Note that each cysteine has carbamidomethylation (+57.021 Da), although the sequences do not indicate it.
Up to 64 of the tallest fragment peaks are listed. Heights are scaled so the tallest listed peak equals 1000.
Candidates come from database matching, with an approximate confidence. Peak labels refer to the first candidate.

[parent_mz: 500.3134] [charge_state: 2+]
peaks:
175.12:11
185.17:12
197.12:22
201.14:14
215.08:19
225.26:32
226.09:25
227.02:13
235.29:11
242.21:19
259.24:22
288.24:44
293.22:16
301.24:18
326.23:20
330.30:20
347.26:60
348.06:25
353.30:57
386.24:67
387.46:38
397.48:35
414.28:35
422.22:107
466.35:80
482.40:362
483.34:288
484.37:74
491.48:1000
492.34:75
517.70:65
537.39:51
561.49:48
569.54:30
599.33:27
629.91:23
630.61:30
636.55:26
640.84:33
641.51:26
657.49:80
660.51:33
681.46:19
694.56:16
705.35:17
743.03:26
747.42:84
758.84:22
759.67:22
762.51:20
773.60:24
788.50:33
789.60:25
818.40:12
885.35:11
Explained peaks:
mz,ion
225.26,b2-NH3
330.30,y3-NH3
347.26,y3
353.30,b3-NH3
466.35,b4-NH3
491.48,prec-H2O 2+
537.39,b5-NH3
630.61,y6
636.55,b6-NH3
Putative peptide: QLQLAVSLK (probable, 85%)
Modifications: none
Chemical formula: C45H82N12O13
Calculated mass: 998.6124 Da
Bond coverage: 2 of 8
Protein match: 3'-5' RNA nuclease TATDN2 (TATDN2, Q93075)
Protein positions: 616-624
Order taken from the database: Q1-Q3, L4-V6, S7-K9

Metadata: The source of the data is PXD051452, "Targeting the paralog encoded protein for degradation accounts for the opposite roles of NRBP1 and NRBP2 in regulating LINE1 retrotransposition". The sample comes from Homo sapiens. The sample: strain: MCF-7; material: cells; extract: immunoprecipitate, in-gel trypsin digest. The proteins had been digested by trypsin. Fragments were measured at unit resolution, so match them within 0.5 m/z.